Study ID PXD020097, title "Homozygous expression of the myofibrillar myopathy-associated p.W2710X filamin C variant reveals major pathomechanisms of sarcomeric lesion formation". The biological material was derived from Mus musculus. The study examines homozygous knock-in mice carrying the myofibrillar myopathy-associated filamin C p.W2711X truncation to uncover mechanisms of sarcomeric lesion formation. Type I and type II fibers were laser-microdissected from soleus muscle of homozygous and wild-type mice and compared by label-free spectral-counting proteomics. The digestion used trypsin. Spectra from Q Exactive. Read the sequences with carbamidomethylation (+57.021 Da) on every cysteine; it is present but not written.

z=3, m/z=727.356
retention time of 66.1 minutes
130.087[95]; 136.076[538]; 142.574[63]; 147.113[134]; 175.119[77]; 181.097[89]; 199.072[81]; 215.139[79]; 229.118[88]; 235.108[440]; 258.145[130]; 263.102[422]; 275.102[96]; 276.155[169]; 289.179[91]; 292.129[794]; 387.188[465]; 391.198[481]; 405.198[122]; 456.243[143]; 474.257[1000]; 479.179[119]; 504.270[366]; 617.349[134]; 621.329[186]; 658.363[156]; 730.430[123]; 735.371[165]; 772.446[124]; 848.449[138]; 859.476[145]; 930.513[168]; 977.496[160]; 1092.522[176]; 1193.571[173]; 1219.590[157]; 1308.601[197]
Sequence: YQVITNGGQCEAELIVEEK - 99%
PTMs: only the fixed ones
Chemical formula: C93H150N24O34S
Intensity explained: 52%
Cleavages seen: 11 of 18
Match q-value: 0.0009
Neutral mass: 2179.046 Da
Order not shown by the fragments: Y1-Q2, I4-Q9, C10-E11
Fragment matches: 130.087 -> y1-NH3 | 136.076 -> immonium Y | 147.113 -> y1 | 215.139 -> internal-IT | 229.118 -> internal-VE | 258.145 -> y2-H2O | 275.102 -> b2-NH3 | 276.155 -> y2 | 292.129 -> b2 | 387.188 -> y3-H2O | 391.198 -> b3 | 405.198 -> y3 | 504.270 -> y4 | 617.349 -> y5 | 730.430 -> y6 | 859.476 -> y7 | 930.513 -> y8 | 1219.590 -> y10
Probable co-eluting peptide: FDTDELNFPTEK, charge 2, m/z 728.33; its peaks: 263.102 -> b2 | 474.257 -> y4 | 479.179 -> b4 | 735.371 -> y6 | 848.449 -> y7 | 977.496 -> y8 | 1092.522 -> y9 | 1193.571 -> y10 | 1308.601 -> y11